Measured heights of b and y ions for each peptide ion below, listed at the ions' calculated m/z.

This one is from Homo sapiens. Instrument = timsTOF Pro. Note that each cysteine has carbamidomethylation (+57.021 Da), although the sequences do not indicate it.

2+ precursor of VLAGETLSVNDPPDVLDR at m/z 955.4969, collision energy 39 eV
BEGIN PEAKS
mass: 284.197, intensity: 8, id: b3
mass: 290.146, intensity: 15, id: y2
mass: 341.218, intensity: 7, id: b4
mass: 403.230, intensity: 14, id: y3
mass: 470.261, intensity: 8, id: b5
mass: 502.298, intensity: 14, id: y4
mass: 571.309, intensity: 12, id: b6
mass: 617.325, intensity: 5, id: y5
mass: 684.393, intensity: 13, id: b7
mass: 714.378, intensity: 8, id: y6
mass: 771.425, intensity: 11, id: b8
mass: 811.431, intensity: 100, id: y7
mass: 870.493, intensity: 7, id: b9
mass: 926.458, intensity: 16, id: y8
mass: 984.536, intensity: 10, id: b10
mass: 1040.501, intensity: 11, id: y9
mass: 1099.563, intensity: 14, id: b11
mass: 1139.569, intensity: 11, id: y10
mass: 1196.616, intensity: 6, id: b12
mass: 1226.601, intensity: 12, id: y11
mass: 1339.685, intensity: 9, id: y12
mass: 1408.695, intensity: 3, id: b14
mass: 1440.733, intensity: 5, id: y13
mass: 1507.764, intensity: 3, id: b15
mass: 1626.797, intensity: 3, id: y15
mass: 1697.834, intensity: 3, id: y16
END PEAKS

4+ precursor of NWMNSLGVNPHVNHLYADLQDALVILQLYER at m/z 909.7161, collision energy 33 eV
BEGIN PEAKS
mass: 411.229, intensity: 70, id: y6++
mass: 467.225, intensity: 59, id: y3
mass: 580.309, intensity: 46, id: y4
mass: 708.367, intensity: 52, id: y5
mass: 821.452, intensity: 77, id: y6
mass: 934.536, intensity: 33, id: y7
mass: 1033.604, intensity: 50, id: y8
mass: 1088.523, intensity: 69, id: b19++
mass: 1302.127, intensity: 100, id: b23++
END PEAKS

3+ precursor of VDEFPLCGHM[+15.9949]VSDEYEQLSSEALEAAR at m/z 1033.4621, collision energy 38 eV
BEGIN PEAKS
mass: 215.103, intensity: 26, id: b2
mass: 246.156, intensity: 15, id: y2
mass: 317.193, intensity: 42, id: y3
mass: 344.145, intensity: 37, id: b3
mass: 446.236, intensity: 56, id: y4
mass: 467.235, intensity: 20, id: y9++
mass: 491.214, intensity: 60, id: b4
mass: 523.777, intensity: 30, id: y10++
mass: 528.234, intensity: 22, id: b9++
mass: 559.320, intensity: 35, id: y5
mass: 587.807, intensity: 15, id: y11++
mass: 588.266, intensity: 25, id: b5
mass: 601.752, intensity: 5, id: b10++
mass: 630.357, intensity: 52, id: y6
mass: 651.286, intensity: 20, id: b11++
mass: 652.328, intensity: 6, id: y12++
mass: 694.802, intensity: 24, id: b12++
mass: 701.350, intensity: 12, id: b6
mass: 733.860, intensity: 27, id: y13++
mass: 752.316, intensity: 15, id: b13++
mass: 759.400, intensity: 54, id: y7
mass: 798.381, intensity: 24, id: y14++
mass: 816.837, intensity: 22, id: b14++
mass: 846.432, intensity: 39, id: y8
mass: 855.894, intensity: 22, id: y15++
mass: 861.381, intensity: 9, id: b7
mass: 898.369, intensity: 48, id: b15++
mass: 899.411, intensity: 14, id: y16++
mass: 918.403, intensity: 2, id: b8
mass: 933.464, intensity: 100, id: y9
mass: 962.890, intensity: 41, id: b16++
mass: 1022.462, intensity: 26, id: y18++
mass: 1026.919, intensity: 2, id: b17++
mass: 1046.548, intensity: 27, id: y10
mass: 1055.462, intensity: 7, id: b9
mass: 1083.461, intensity: 35, id: b18++
mass: 1119.503, intensity: 14, id: y20++
mass: 1126.977, intensity: 27, id: b19++
mass: 1170.493, intensity: 30, id: b20++
mass: 1174.606, intensity: 14, id: y11
mass: 1199.518, intensity: 20, id: y21++
mass: 1202.497, intensity: 4, id: b10
mass: 1235.015, intensity: 17, id: b21++
mass: 1256.060, intensity: 18, id: y22++
mass: 1270.533, intensity: 15, id: b22++
mass: 1301.565, intensity: 15, id: b11
mass: 1303.649, intensity: 10, id: y12
mass: 1304.586, intensity: 14, id: y23++
mass: 1327.075, intensity: 11, id: b23++
mass: 1391.597, intensity: 22, id: b24++
mass: 1466.712, intensity: 5, id: y13
mass: 1500.155, intensity: 12, id: y26++
mass: 1503.624, intensity: 18, id: b13
END PEAKS

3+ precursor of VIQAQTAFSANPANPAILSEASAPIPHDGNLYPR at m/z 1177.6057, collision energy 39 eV
BEGIN PEAKS
mass: 341.218, intensity: 13, id: b3
mass: 412.255, intensity: 73, id: b4
mass: 540.314, intensity: 48, id: b5
mass: 641.362, intensity: 54, id: b6
mass: 712.399, intensity: 100, id: b7
mass: 754.386, intensity: 48, id: y14++
mass: 859.467, intensity: 35, id: b8
mass: 862.424, intensity: 63, id: y16++
mass: 918.966, intensity: 89, id: y17++
mass: 946.499, intensity: 24, id: b9
mass: 1017.536, intensity: 22, id: b10
mass: 1059.553, intensity: 32, id: y20++
mass: 1068.522, intensity: 35, id: y9
mass: 1200.619, intensity: 34, id: y23++
mass: 1257.640, intensity: 23, id: y24++
mass: 1278.659, intensity: 21, id: y11
mass: 1293.159, intensity: 22, id: y25++
mass: 1436.728, intensity: 13, id: y13
mass: 1496.252, intensity: 36, id: y29++
END PEAKS

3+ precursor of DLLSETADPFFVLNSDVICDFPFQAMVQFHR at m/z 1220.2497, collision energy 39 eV
BEGIN PEAKS
mass: 342.202, intensity: 100, id: b3
mass: 659.325, intensity: 83, id: b6
mass: 845.389, intensity: 36, id: b8
mass: 1089.510, intensity: 54, id: b10
mass: 1465.194, intensity: 54, id: y24++
END PEAKS

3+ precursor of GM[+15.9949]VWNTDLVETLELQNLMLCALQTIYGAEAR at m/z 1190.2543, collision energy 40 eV
BEGIN PEAKS
mass: 375.199, intensity: 100, id: y3
mass: 390.206, intensity: 79, id: y7++
mass: 490.212, intensity: 46, id: b4
mass: 503.257, intensity: 79, id: y5
mass: 504.759, intensity: 91, id: y9++
mass: 666.321, intensity: 70, id: y6
mass: 676.835, intensity: 66, id: y12++
mass: 779.405, intensity: 62, id: y7
mass: 820.329, intensity: 30, id: b7
mass: 880.452, intensity: 92, id: y8
mass: 933.413, intensity: 20, id: b8
mass: 1121.595, intensity: 47, id: y10
mass: 1262.572, intensity: 48, id: b11
END PEAKS

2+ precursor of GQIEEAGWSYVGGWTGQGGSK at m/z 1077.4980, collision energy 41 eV
BEGIN PEAKS
mass: 428.214, intensity: 100, id: b4
mass: 533.268, intensity: 73, id: y6
mass: 557.257, intensity: 19, id: b5
mass: 628.294, intensity: 15, id: b6
mass: 634.315, intensity: 45, id: y7
mass: 685.315, intensity: 23, id: b7
mass: 871.394, intensity: 23, id: b8
mass: 877.416, intensity: 36, id: y9
mass: 934.438, intensity: 38, id: y10
mass: 958.427, intensity: 38, id: b9
mass: 1033.506, intensity: 83, id: y11
mass: 1121.490, intensity: 35, id: b10
mass: 1220.558, intensity: 24, id: b11
mass: 1283.601, intensity: 73, id: y13
END PEAKS